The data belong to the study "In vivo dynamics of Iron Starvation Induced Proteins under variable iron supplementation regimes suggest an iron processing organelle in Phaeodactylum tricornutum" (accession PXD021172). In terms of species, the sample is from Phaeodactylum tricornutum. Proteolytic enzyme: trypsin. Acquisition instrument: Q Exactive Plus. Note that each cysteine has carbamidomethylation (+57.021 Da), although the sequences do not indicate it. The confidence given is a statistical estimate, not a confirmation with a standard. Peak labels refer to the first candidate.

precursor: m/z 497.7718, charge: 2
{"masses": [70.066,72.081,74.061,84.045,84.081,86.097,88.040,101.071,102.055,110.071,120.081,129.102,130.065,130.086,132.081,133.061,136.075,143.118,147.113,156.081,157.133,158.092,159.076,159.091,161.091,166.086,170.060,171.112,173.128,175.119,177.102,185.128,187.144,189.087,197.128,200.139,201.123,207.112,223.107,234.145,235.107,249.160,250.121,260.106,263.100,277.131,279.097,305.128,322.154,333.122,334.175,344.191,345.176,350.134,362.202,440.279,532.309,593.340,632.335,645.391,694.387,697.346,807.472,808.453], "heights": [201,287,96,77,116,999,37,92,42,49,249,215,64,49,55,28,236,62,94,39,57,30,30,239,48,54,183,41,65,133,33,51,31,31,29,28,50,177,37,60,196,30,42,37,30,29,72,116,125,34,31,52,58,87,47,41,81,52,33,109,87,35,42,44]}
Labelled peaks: Q-NH3 immonium 84.045; K-NH3 immonium 84.081; L/I immonium 86.097; Q immonium 101.071; y1-H2O 129.102; y1-NH3 130.086; Y immonium 136.075; y1 147.113; W immonium 159.091; y2 234.145; a2 322.154; int(YLG) 334.175; y3-H2O 344.191; y3-NH3 345.176; y3 362.202; y5 532.309; y6 645.391; y7 808.453
Peptide call: WYLGIQSK
Chance of being right: 99%
Modifications: none; Formula: C48H71N11O12; Precursor error: +0.7 ppm; Share of listed intensity explained: 45%; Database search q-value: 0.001; Organism: Phaeodactylum tricornutum; Order not shown by the fragments: G4-I5